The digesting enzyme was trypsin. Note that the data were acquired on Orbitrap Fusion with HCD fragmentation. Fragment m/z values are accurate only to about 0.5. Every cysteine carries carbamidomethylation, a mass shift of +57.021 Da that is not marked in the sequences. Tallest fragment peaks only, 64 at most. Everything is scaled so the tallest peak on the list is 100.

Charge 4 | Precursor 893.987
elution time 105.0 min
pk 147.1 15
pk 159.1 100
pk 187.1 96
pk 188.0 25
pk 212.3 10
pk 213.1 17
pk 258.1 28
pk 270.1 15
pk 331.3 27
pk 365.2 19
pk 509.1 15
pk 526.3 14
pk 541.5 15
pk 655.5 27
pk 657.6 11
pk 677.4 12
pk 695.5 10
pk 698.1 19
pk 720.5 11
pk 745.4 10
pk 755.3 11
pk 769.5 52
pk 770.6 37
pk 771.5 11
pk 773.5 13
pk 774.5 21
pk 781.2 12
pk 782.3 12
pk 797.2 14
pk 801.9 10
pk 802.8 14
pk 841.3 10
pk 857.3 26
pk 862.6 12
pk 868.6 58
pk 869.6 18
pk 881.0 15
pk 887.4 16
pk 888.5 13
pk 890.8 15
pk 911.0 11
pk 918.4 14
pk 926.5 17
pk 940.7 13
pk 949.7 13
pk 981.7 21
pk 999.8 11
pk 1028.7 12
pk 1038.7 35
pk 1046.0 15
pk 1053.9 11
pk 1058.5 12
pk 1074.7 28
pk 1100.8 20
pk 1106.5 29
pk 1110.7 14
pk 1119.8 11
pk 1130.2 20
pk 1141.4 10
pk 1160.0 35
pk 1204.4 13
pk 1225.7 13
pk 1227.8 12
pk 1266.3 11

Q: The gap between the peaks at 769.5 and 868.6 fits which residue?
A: Gap of 99.1 observed, consistent with residue mass 99.1 for valine (V).

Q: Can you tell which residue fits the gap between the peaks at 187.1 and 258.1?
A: gap=71.0; residue=alanine (A); residue mass=71.0

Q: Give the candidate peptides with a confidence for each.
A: SVAPTIGSIFAPDPKHELPFELGMGLVNNPLALK
Probability correct: 99%
Other possibilities: none

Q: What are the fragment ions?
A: [(147.1, "y1"), (159.1, "a2"), (187.1, "b2"), (258.1, "b3"), (331.3, "y3"), (541.5, "y5"), (655.5, "y6"), (769.5, "y7"), (868.6, "y8"), (869.6, "y8 iso1"), (981.7, "y9"), (1038.7, "y10"), (1110.7, "y20++")]